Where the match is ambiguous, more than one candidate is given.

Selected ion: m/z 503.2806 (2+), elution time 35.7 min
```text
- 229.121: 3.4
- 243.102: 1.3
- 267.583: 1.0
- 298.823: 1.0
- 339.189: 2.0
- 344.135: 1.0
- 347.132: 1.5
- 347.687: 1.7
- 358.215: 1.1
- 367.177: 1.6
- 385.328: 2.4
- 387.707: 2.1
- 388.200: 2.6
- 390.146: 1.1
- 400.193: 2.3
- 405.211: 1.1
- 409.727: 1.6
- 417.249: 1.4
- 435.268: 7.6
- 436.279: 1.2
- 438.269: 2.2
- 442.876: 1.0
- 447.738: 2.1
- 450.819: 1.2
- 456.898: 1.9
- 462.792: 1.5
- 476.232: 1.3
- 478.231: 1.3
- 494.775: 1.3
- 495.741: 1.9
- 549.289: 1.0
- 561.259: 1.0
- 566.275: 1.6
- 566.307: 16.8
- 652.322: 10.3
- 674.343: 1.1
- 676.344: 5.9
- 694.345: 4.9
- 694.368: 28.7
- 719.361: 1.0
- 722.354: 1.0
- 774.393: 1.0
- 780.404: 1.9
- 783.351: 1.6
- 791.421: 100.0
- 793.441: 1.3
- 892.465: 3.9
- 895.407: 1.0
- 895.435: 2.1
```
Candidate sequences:
* ITPQMFLR (near certain, 99%)
Share of listed intensity explained: 66%
Source protein: TonB-dependent receptor (CCNA_00827, A0A0H3C7W6)
Protein's organism: Caulobacter vibrioides
Precursor neutral mass: 1004.547 Da
Stretches of unproven order: F6-R8
Annotation:
```text
- 229.121: 3.4 "unassigned"
- 243.102: 1.3 "unassigned"
- 267.583: 1.0 "unassigned"
- 298.823: 1.0 "unassigned"
- 339.189: 2.0 "unassigned"
- 344.135: 1.0 "unassigned"
- 347.132: 1.5 "unassigned"
- 347.687: 1.7 "y5^2"
- 358.215: 1.1 "unassigned"
- 367.177: 1.6 "unassigned"
- 385.328: 2.4 "unassigned"
- 387.707: 2.1 "unassigned"
- 388.200: 2.6 "unassigned"
- 390.146: 1.1 "unassigned"
- 400.193: 2.3 "unassigned"
- 405.211: 1.1 "unassigned"
- 409.727: 1.6 "unassigned"
- 417.249: 1.4 "unassigned"
- 435.268: 7.6 "y3"
- 436.279: 1.2 "unassigned"
- 438.269: 2.2 "unassigned"
- 442.876: 1.0 "unassigned"
- 447.738: 2.1 "unassigned"
- 450.819: 1.2 "unassigned"
- 456.898: 1.9 "unassigned"
- 462.792: 1.5 "unassigned"
- 476.232: 1.3 "unassigned"
- 478.231: 1.3 "unassigned"
- 494.775: 1.3 "unassigned"
- 495.741: 1.9 "unassigned"
- 549.289: 1.0 "unassigned"
- 561.259: 1.0 "unassigned"
- 566.275: 1.6 "unassigned"
- 566.307: 16.8 "y4"
- 652.322: 10.3 "unassigned"
- 674.343: 1.1 "unassigned"
- 676.344: 5.9 "unassigned"
- 694.345: 4.9 "unassigned"
- 694.368: 28.7 "y5"
- 719.361: 1.0 "unassigned"
- 722.354: 1.0 "unassigned"
- 774.393: 1.0 "y6-17"
- 780.404: 1.9 "unassigned"
- 783.351: 1.6 "unassigned"
- 791.421: 100.0 "y6"
- 793.441: 1.3 "unassigned"
- 892.465: 3.9 "y7"
- 895.407: 1.0 "unassigned"
- 895.435: 2.1 "unassigned"
```

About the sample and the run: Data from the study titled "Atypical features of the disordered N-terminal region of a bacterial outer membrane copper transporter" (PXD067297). The origin of the sample is Caulobacter vibrioides NA1000. The sample: strain: NA1000; medium: PYE. Proteolysis: trypsin. Instrument for these spectra: timsTOF Pro.